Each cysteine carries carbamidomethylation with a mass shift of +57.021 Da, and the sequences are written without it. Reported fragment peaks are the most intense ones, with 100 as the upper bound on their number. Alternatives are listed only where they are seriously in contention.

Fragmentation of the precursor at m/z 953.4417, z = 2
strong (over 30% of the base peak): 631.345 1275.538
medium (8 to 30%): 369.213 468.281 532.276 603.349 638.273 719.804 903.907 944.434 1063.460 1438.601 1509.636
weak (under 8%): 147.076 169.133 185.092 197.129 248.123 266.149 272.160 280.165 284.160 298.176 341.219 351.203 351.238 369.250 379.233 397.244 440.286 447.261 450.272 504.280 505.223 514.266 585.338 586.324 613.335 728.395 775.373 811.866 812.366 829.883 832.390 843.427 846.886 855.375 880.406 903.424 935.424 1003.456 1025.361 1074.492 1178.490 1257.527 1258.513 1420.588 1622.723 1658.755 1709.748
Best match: VPSLAYPDCAGGGRGAETQ
Confidence in the match: near certain, 99%
Mods: only the fixed ones | Matched intensity: 95% | Bond coverage: 14 of 18 | Neutral mass: 1904.869 Da | Residues whose order the peaks leave open: G12-R14, G15-E17
Peaks accounted for: y13 1275.538 | b6 631.345 | y18^2+ 903.907 | y14 1438.601 | b5 468.281 | a6 603.349 | internal PSLAY 532.276 | y13^2+ 638.273 | y15 1509.636 | p-H2O^2+ 944.434 | internal PSLA 369.213 | y11 1063.460 | y14^2+ 719.804 | b4 397.244 | b18^2+ 880.406 | b6-H2O 613.335 | y9 832.390 | y12 1178.490 | a4 369.250 | y17 1709.748 | internal PSL 298.176 | b17^2+ 829.883 | b3 284.160 | b8 843.427 | a5 440.286 | y10 903.424 | b2 197.129 | b5-H2O 450.272 | internal PSL-H2O 280.165 | y2 248.123 | b4-H2O 379.233 | y13-NH3 1258.513 | a2 169.133 | b17 1658.755 | y8 775.373 | y16 1622.723 | y17^2+ 855.375 | y16^2+ iso1 812.366 | b3-H2O 266.149 | y13-H2O 1257.527 | b10 1074.492 | internal PS 185.092 | b7 728.395 | b9 1003.456 | y16^2+ 811.866 | y1 147.076 | y14-H2O 1420.588 | internal SLA 272.160 | y5 505.223

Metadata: Sample conditions: run type: standard. Fragmentation type: HCD. Source: synthetic peptides.